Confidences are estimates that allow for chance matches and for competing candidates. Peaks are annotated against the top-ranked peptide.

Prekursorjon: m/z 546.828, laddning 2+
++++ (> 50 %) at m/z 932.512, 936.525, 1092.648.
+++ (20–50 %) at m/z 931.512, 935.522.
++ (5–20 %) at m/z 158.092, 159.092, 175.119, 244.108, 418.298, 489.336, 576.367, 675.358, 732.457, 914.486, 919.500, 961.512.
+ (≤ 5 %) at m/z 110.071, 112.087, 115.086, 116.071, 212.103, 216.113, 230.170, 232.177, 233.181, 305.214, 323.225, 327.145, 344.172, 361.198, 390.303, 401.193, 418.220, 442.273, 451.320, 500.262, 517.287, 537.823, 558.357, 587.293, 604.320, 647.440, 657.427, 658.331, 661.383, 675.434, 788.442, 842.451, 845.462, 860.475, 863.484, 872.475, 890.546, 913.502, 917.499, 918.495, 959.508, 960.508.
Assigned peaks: 175.119 y1 +R; 361.198 y2 +W; 418.220 y3 +G; 517.287 y4 +V; 604.320 y5 +S; 675.358 y6 +A; 418.298 b1 +[TMTpro]-L; 489.336 b2 +A; 576.367 b3 +S; 675.434 b4 +V; 732.457 b5 +G; 158.092 y1-NH3; 344.172 y2-NH3; 401.193 y3-NH3; 500.262 y4-NH3; 587.293 y5-NH3; 658.331 y6-NH3; 558.357 b3-H2O; 657.427 b4-H2O; 390.303 a1; 647.440 a4; 537.823 parent-H2O²⁺; 1092.648 parent; 112.087 Imm-R-NH3; 159.092 Imm-W; 305.214 whole tag
Assignment: [TMTpro]-LASVGWR
Confidence: 99%
Modified residues: a TMTpro tag on the N-terminus
Calculated monoisotopic mass: 1091.6412 Da
Explained intensity: 36%
Bond coverage: 6 of 6
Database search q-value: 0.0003
Source protein: COMM domain containing 4 (Commd4, A0A8I5ZSV2)
Protein's organism: Rattus norvegicus

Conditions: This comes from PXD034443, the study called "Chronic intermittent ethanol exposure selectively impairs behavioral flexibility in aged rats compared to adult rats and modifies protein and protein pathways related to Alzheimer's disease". The sample derives from Rattus norvegicus. Experimental condition: material: hippocampus; time: aged (70 weeks old at start); tmt mix: ethanol gavage and water gavage rats; fraction: 15. Protease: trypsin. Analysis was carried out on Q Exactive HF.